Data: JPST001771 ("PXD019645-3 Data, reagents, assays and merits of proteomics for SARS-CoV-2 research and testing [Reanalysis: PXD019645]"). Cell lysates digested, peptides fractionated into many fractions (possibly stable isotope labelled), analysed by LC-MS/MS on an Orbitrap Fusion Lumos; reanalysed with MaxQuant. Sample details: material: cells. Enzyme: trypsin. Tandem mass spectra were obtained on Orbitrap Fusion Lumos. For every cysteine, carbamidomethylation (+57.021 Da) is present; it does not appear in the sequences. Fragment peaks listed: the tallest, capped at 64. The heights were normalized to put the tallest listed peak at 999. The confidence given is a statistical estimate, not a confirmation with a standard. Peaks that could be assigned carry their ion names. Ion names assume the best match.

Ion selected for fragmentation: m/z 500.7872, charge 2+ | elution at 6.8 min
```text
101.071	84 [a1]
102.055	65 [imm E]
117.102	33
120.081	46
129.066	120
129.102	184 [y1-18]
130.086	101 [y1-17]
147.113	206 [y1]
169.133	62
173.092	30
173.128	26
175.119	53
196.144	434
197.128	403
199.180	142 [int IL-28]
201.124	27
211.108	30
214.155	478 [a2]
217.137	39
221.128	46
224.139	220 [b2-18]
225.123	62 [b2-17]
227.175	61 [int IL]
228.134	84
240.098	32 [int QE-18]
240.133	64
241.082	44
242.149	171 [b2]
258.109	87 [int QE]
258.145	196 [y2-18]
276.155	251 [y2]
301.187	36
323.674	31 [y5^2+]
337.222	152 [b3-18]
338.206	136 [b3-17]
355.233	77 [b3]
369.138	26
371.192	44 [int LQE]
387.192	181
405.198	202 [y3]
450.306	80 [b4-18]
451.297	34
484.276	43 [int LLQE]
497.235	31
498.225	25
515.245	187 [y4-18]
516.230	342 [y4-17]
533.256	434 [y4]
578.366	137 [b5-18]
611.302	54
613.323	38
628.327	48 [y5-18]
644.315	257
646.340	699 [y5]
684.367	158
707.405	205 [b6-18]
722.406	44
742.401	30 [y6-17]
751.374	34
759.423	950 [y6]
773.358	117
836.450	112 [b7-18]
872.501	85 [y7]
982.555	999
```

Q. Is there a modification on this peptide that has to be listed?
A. None to report.

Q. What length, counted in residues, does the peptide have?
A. 8 residues in total.

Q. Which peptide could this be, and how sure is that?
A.
- QILLQEEK 0.99